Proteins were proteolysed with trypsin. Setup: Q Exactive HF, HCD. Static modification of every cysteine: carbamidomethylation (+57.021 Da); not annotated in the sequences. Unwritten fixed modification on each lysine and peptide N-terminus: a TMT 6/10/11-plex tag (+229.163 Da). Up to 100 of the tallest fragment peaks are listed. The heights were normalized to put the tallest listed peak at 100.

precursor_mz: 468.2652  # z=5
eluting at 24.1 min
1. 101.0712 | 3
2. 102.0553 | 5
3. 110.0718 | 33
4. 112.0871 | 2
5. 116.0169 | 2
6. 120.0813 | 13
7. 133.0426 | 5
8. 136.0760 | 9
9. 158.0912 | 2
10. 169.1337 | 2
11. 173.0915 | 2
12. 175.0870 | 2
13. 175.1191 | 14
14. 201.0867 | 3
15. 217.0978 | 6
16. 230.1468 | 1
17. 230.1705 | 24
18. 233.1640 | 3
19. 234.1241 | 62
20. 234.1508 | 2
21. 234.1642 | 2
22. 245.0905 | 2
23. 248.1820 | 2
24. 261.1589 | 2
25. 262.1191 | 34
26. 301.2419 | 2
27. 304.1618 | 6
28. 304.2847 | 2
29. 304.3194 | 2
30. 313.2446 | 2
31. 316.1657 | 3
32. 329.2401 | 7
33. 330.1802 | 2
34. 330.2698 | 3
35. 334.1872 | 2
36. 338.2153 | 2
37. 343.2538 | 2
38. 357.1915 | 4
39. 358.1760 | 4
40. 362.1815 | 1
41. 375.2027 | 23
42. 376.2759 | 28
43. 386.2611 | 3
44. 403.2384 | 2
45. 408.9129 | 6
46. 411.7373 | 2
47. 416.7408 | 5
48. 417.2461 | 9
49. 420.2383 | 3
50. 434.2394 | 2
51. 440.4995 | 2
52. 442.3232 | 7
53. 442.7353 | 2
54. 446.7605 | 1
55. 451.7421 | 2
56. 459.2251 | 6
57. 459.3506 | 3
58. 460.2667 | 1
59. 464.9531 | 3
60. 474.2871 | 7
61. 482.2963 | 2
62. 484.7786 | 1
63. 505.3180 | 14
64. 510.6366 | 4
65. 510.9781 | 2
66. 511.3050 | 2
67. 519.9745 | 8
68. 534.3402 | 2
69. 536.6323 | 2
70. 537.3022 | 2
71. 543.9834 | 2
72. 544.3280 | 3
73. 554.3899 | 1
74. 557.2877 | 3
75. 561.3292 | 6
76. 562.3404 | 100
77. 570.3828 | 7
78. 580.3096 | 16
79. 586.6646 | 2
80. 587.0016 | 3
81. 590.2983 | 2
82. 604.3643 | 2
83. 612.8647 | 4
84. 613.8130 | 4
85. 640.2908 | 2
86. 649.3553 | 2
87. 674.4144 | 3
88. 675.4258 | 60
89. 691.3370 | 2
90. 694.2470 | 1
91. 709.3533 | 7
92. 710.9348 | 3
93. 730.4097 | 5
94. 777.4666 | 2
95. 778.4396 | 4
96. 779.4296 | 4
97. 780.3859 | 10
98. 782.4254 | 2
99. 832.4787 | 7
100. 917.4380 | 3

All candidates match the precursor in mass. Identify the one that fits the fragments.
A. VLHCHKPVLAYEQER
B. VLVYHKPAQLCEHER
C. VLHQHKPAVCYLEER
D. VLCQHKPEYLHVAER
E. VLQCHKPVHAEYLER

Pick E, VLQCHKPVHAEYLER.

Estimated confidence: confident
Interpreted peaks:
m/z 110.07: H immonium
m/z 230.17: whole tag
m/z 580.31: y4
m/z 175.12: y1
m/z 780.39: y6
m/z 417.25: y3
m/z 136.08: Y immonium
m/z 519.97: b9(3+)
m/z 709.35: y5
m/z 329.24: b1
m/z 442.32: b2
m/z 474.29: b8(3+)
m/z 570.38: b3
m/z 459.23: y7(2+)
m/z 304.16: y2
m/z 408.91: b6(3+)
m/z 730.41: b4
m/z 102.06: E immonium
m/z 133.04: C(cam) immonium
m/z 612.86: b6(2+)
m/z 101.07: Q immonium
m/z 917.44: y7
m/z 587.00: b11(3+) 13C
m/z 557.29: y9(2+)
m/z 710.93: b8(2+)
m/z 586.66: b11(3+)
m/z 434.24: b5(2+)
m/z 691.34: y5-18
m/z 334.19: int PVH
m/z 112.09: R-17 immonium
m/z 158.09: y1-17
m/z 536.63: y11(3+)
m/z 604.36: b6-17(2+)
m/z 301.24: a1
m/z 554.39: int KPV